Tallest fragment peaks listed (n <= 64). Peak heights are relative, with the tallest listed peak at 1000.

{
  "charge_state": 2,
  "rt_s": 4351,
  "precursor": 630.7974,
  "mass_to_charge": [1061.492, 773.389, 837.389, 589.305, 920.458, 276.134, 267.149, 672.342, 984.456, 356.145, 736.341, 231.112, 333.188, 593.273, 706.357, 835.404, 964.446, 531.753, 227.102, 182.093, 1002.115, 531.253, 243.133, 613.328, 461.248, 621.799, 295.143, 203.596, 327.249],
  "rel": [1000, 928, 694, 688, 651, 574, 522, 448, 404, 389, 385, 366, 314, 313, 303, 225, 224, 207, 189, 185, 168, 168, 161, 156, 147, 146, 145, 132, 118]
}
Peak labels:
| m/z | ion |
|---|---|
| 182.093 | b2-H2O+ |
| 356.145 | internal-PEE |
| 531.253 | y9++ |
| 531.753 | y9++ iso1 |
| 593.273 | y5+ |
| 621.799 | parent-H2O++ |
| 706.357 | y6+ |
| 835.404 | y7+ |
| 964.446 | y8+ |
| 1061.492 | y9+ |
Peptide: QAPEEISEAMR
Confidence: 98%
Close rivals: nothing close
Mods: none | Formula: C51H85N15O20S | Theoretical neutral mass: 1259.5816 Da | Share of listed intensity explained: 31% | Cleavages seen: 5 of 10 | Protein: 3-oxoadipate enol-lactonase, putative (CT1908, Q8KB81) | Residues: 170-180 | Measured neutral mass: 1259.580 Da | Order taken from the database: Q1-A2, S7-R11
Probably co-isolated: GAFFTM[Oxidation]QQASR/2 at m/z 630.29, with b3+ 276.134, y3+ 333.188, y4+ 461.248, y5+ 589.305, y6+ 736.341, y7+ 837.389, y8+ 984.456

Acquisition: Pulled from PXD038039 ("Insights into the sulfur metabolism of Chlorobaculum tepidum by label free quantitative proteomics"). Sampled organism(s): Chlorobaculum tepidum TLS. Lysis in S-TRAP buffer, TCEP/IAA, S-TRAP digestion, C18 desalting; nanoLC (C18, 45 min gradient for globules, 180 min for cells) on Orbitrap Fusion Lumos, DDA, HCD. The peptides come from proteins digested with trypsin. Precursor fragmentation: HCD.